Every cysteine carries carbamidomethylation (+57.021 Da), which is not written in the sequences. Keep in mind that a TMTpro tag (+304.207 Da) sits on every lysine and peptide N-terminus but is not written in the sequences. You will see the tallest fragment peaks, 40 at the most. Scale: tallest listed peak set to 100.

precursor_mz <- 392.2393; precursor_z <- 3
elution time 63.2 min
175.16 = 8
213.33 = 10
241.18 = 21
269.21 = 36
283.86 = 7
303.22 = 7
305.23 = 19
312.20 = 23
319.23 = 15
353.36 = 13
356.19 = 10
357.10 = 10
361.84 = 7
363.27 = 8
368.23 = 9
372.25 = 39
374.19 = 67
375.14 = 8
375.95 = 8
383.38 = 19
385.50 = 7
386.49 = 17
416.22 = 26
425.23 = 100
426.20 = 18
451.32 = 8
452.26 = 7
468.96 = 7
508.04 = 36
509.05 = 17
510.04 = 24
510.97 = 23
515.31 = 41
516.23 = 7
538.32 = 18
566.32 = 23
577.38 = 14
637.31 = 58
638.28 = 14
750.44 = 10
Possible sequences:
#1 FNAIIHR (50%)
#2 FNALIHR (50%)
Neutral mass: 1173.696 Da
Peaks accounted for for the leading candidate:
175.16 y1
213.33 y3²⁺
305.23 y5²⁺
312.20 y2
375.95 b4²⁺
386.49 precursor-H2O³⁺
425.23 y3
426.20 y3 13C
538.32 y4 or a2
566.32 b2
637.31 b3
638.28 b3 13C
750.44 b4

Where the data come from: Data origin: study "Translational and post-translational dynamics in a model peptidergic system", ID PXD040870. Taxon: Rattus norvegicus. Conditions of this sample: strain: Sprague Dawley; material: supraoptic nucleus (neuronal cell bodies); group: treatments mixed within TMT plex: control and 48 h water deprivation; fraction: 13. Protein digestion was performed with trypsin. Instrument: Orbitrap Fusion Lumos; fragmentation: CID. Fragment m/z values are accurate only to about 0.5.